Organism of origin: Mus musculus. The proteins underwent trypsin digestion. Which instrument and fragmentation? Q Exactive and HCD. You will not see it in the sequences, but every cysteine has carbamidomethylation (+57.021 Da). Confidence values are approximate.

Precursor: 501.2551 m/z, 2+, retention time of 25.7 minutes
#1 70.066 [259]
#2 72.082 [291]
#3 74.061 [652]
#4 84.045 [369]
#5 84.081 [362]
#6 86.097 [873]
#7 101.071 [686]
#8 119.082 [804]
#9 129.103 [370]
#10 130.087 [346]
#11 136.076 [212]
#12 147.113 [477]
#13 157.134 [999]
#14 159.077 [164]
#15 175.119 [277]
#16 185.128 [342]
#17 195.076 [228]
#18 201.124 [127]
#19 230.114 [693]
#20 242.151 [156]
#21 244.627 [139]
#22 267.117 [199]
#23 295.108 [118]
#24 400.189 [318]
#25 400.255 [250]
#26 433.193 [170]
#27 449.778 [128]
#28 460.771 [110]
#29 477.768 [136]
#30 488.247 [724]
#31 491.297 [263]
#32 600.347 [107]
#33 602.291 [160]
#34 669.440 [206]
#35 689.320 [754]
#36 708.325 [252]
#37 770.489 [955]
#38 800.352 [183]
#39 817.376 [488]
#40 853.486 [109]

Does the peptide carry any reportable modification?
Modifications to report: none.

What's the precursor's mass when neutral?
In daltons, 1000.496, from (m/z − 1.00728) × 2.

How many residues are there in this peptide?
Residue count: 9.

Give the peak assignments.
y1 175.119, y4 488.247, y4++ 244.627, y5 602.291, y6 689.320, y7 817.376, b2 185.128, y7-NH3 800.352, y7-H2O++ 400.189, a2 157.134, imm. P 70.066, imm. E-H2O 84.045, imm. L/I 86.097, imm. Q 101.071

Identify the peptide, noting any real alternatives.
#1 ALQSNPSER (99%)

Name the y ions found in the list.
y1, y4, y5, y6 and y7.

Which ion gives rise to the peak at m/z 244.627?
The signal at m/z 244.627 corresponds to y4++, namely the last 4 residues (PSER), charge 2+.

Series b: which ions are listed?
b2.